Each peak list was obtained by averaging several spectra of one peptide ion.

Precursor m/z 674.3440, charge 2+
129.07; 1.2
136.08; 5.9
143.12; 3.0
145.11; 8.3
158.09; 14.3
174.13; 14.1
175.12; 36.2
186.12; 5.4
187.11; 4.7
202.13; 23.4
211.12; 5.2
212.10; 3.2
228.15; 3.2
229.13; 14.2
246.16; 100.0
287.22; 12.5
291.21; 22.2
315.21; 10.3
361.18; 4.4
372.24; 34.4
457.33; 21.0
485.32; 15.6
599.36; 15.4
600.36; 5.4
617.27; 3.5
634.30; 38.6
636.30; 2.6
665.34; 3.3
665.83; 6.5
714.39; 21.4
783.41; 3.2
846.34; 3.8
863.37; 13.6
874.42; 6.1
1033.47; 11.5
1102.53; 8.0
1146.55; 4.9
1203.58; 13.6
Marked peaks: {"175.12": "y1", "246.16": "y2", "361.18": "y3", "634.30": "y5", "863.37": "y7", "1033.47": "y9", "1146.55": "y10", "202.13": "b1", "315.21": "b2", "372.24": "b3", "485.32": "b4", "599.36": "b5", "714.39": "b6", "874.42": "b7", "1102.53": "b9", "158.09": "y1-NH3", "228.15": "y2-H2O", "229.13": "y2-NH3", "617.27": "y5-NH3", "846.34": "y7-NH3", "174.13": "a1", "287.22": "a2", "457.33": "a4", "665.34": "precursor-H2O^2+", "665.83": "precursor-NH3^2+", "145.11": "whole tag"}
ID: [iTRAQ4plex]-GLGLNDC[Carbamidomethyl]LDAR 99%
Formula: C52[13C]3H94N17[15N]O19S | Order taken from the database: none

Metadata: The material is from Plasmodium falciparum. Fragmentation: HCD.